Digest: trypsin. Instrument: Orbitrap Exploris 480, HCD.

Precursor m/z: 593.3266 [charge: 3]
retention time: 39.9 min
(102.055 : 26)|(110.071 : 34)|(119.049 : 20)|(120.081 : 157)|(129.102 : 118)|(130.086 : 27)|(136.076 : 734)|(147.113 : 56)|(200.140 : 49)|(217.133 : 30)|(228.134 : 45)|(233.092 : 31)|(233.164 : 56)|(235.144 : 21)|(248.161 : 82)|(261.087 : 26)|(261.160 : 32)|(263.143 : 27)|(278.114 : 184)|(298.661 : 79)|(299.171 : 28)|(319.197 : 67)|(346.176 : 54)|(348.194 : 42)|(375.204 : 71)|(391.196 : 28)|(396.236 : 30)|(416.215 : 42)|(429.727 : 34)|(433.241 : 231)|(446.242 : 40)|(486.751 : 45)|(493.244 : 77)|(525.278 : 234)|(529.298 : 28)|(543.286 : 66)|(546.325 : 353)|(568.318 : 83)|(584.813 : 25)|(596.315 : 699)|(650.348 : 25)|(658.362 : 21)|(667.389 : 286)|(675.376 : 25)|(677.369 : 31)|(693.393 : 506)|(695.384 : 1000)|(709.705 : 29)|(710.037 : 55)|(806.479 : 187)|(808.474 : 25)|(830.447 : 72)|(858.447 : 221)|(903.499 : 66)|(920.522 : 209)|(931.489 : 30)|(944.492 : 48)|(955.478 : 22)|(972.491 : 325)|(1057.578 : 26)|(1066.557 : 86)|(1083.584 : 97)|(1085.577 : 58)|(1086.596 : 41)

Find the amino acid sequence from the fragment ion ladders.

For the precursor at m/z 593.3266 in charge state 3+, the neutral mass is 1776.958 Da.

Reading from the C-terminal end, the y series starts at water plus a proton (19.018):
y1 147.113: +128.095 = K
y2 248.161: +101.048 = T
y3 319.197: +71.036 = A
y4 433.241: +114.044 = N
y5 546.325: +113.084 = L/I
y6 693.393: +147.068 = F
y7 806.479: +113.086 = L/I
y8 920.522: +114.043 = N
y9 1083.584: +163.062 = Y
Between the last y ion and the whole peptide (MH+): 694.38 = a gap (residues unknown)

b-ion ladder, read starting at the N-terminus, from a single proton (1.007):
b ion 396.236: +395.229 = a gap (residues unknown)
b ion 525.278: +129.042 = E
b ion 596.315: +71.037 = A
b ion 695.384: +99.069 = V
b ion 858.447: +163.063 = Y
b ion 972.491: +114.044 = N
b ion 1085.577: +113.086 = L/I

From these steps alone: (395.229 Da)EAVYNLFLNATK. Leu and Ile weigh the same, so both are written L.

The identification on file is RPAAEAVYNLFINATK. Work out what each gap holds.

395.229 Da is RPAA, whose residues add up to 395.228.
Total: 1776.952 Da calculated, 1776.958 Da from the precursor.

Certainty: 99%
Peak assignments:
695.38  b7
136.08  Imm-Y
596.32  b6
693.39  y6
546.33  y5
972.49  b9
667.39  a7
525.28  b5
433.24  y4
858.45  b8
920.52  y8
806.48  y7
278.11  int YN
120.08  Imm-F
129.10  y1-H2O
1083.58  y9
1066.56  y9-NH3
568.32  a6
248.16  y2
298.66  b6^2
830.45  a8
375.20  int NLF
319.20  y3
903.50  y8-NH3
543.29  b10^2
1085.58  b10
147.11  y1
233.16  int LF-CO
200.14  int NL-CO
944.49  a9
228.13  int NL
486.75  b9^2
348.19  b7^2
416.22  y4-NH3
446.24  int FINA
429.73  b8^2
261.16  int LF
677.37  b7-H2O
396.24  b4
391.20  int YNL
529.30  y5-NH3
299.17  int INA
130.09  y1-NH3
263.14  b5^2
1057.58  a10
102.06  Imm-E
675.38  y6-H2O